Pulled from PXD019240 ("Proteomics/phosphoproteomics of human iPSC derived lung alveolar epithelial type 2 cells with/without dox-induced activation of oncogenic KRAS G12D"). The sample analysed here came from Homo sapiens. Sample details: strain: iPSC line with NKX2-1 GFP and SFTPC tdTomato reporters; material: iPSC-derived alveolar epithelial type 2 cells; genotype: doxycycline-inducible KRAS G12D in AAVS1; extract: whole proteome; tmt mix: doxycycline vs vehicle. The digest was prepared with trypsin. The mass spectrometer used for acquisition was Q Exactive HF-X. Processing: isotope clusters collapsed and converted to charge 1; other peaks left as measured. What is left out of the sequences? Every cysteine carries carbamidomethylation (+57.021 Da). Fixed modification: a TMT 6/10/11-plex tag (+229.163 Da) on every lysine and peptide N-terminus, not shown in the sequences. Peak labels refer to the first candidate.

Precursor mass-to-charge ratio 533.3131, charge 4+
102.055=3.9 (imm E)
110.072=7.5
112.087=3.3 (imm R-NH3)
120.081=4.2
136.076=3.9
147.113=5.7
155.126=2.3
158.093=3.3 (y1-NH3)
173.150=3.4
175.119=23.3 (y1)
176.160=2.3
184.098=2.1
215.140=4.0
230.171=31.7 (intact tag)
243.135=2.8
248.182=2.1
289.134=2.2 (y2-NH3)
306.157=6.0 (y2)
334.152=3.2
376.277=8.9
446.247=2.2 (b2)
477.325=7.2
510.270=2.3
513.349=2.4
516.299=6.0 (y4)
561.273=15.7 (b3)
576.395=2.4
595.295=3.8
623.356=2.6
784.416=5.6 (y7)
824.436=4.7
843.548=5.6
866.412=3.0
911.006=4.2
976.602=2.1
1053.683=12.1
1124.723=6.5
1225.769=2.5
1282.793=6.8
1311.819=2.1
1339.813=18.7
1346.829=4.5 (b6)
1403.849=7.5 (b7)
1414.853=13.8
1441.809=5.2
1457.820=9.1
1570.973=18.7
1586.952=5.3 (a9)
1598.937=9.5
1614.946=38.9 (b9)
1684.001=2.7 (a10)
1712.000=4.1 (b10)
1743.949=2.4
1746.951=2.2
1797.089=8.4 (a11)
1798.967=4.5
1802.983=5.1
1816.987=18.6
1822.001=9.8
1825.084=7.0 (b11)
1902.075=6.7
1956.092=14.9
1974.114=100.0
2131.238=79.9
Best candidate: SEDAKKGPNPLMR
Probability correct: 99%
Precursor mass error: -0.1 ppm; Cleavages seen: 8 of 12; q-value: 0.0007